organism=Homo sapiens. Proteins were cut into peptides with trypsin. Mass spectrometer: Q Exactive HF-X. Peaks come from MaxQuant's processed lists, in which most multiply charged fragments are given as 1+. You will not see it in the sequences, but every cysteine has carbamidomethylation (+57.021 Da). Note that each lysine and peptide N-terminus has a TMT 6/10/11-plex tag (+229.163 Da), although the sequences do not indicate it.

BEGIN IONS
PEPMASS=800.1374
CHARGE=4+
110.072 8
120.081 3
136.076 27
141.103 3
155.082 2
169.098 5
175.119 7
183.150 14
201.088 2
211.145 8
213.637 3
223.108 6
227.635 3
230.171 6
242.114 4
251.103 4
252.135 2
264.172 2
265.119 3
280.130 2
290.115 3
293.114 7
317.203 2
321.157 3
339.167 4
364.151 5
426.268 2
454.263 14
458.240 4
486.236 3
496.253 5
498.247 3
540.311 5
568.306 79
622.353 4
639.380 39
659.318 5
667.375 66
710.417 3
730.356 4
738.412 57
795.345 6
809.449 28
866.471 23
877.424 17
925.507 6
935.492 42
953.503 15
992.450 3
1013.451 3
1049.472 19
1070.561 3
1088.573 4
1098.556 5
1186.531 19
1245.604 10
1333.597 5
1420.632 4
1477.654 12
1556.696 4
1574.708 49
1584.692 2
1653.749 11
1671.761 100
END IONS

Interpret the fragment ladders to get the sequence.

The uncharged mass of the precursor at m/z 800.1374 (4+) is 3196.520 Da.

With water plus a proton (19.018) as the starting point, the y ladder from the C-terminus reads:
y1 175.119: +156.101 = R
y? 496.253: +321.134 = a stretch that the mass alone does not identify
y? 659.318: +163.065 = Y
y? 730.356: +71.038 = A
y? 877.424: +147.068 = F
y? 992.450: +115.026 = D
y? 1049.472: +57.022 = G
y? 1186.531: +137.059 = H
y? 1333.597: +147.066 = F
y? 1420.632: +87.035 = S
y? 1477.654: +57.022 = G
y? 1574.708: +97.054 = P
y? 1671.761: +97.053 = P
Between the last y ion and the whole peptide (MH+): 1525.77 = a stretch that the mass alone does not identify

b series, read from the N-terminus, starting from a proton (1.007):
b1 317.203: +316.196 = S with the terminal +229.16
b2 454.263: +137.060 = H
b3 568.306: +114.043 = N
b4 667.375: +99.069 = V
b5 738.412: +71.037 = A
b6 809.449: +71.037 = A
b7 866.471: +57.022 = G
b8 953.503: +87.032 = S
b10 1245.604: +292.101 = a gap, perhaps E + Y

Given the precursor mass, the b ion at 1245.604 and the y ion at 1671.761 break bonds that are 281.17 apart: a stretch that the mass alone does not identify

These singly charged ions give only part of the sequence: SHNVAAGS{292.101}{281.17}PPGSFHGDFAY{321.134}R.

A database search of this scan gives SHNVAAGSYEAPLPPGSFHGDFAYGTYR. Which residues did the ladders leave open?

YE accounts for the 292.101 gap (calc. 292.106).
APL accounts for the 281.17 gap (calc. 281.174).
GTY accounts for the 321.134 gap (calc. 321.132).
Its calculated mass is 3196.521 Da, and the precursor gives 3196.520.

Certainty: 99%
Ion assignments:
- y15, 1671.761
- b3, 568.306
- b4, 667.375
- b5, 738.412
- y14, 1574.708
- b8-H2O, 935.492
- a4, 639.380
- b6, 809.449
- Y immonium, 136.076
- b7, 866.471
- y10, 1186.531
- y9, 1049.472
- y7, 877.424
- b8, 953.503
- b2, 454.263
- internal PL-CO, 183.150
- y13, 1477.654
- y15-H2O, 1653.749
- b10, 1245.604
- internal PL, 211.145
- H immonium, 110.072
- internal YE, 293.114
- y1, 175.119
- intact tag, 230.171
- a8, 925.507
- internal SY-CO, 223.108
- b9-H2O, 1098.556
- a3, 540.311
- y11, 1333.597
- internal YEA, 364.151
- internal AP, 169.098
- y5, 659.318
- y4, 496.253
- internal PGS, 242.114
- y14-H2O, 1556.696
- internal PPGS, 339.167
- y6, 730.356
- y12, 1420.632
- internal SY, 251.103
- b2++, 227.635
- y8, 992.450
- internal TY, 265.119
- internal AP-CO, 141.103
- y2-NH3, 321.157
- F immonium, 120.081
- a5, 710.417
- internal PPGSF, 486.236
- internal PG, 155.082
- internal EA, 201.088
- internal PPG, 252.135
- b1, 317.203
- a2, 426.268